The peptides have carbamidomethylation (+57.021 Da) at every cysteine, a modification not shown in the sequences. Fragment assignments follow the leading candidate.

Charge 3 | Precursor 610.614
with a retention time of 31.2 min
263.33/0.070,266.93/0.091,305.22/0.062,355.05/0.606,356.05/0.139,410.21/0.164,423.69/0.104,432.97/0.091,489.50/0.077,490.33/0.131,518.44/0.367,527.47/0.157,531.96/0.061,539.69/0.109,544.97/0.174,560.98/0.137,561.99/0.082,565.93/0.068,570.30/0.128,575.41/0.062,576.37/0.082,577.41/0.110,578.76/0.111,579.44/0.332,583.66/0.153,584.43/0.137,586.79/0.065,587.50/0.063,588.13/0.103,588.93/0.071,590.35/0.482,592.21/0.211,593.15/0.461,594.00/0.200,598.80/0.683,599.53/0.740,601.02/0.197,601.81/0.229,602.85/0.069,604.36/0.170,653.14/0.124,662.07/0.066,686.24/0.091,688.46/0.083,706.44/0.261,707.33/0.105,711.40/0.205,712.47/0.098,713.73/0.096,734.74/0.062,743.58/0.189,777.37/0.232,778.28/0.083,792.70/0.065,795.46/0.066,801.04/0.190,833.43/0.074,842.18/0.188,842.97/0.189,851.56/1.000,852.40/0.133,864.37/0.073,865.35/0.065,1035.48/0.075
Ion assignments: 851.56 y16++, 518.44 y10++, 706.44 y6, 777.37 y7, 801.04 y15++, 743.58 y14++, 527.47 b10++, 432.97 y8++, 778.28 y7 13C, 833.43 b16-H2O++, 864.37 y8, 795.46 b7, 662.07 y13++, 305.22 y3
Sequence: KTDYESAGNSATYHGTK, confident
Mods: none
Monoisotopic mass: 1828.8228 Da
Explained intensity: 26%
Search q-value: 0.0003
Measured neutral mass: 1828.820 Da
Order taken from the database: E5-A7, G8-N9, T12-H14, G15-K17

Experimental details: Species listed for the study: Mus musculus and Rattus norvegicus. The sample: material: brain plasma membrane-enriched fraction; extract: solubilised in ComplexioLyte CL-91. The proteins underwent trypsin digestion. Fragment tolerance: 0.5 m/z.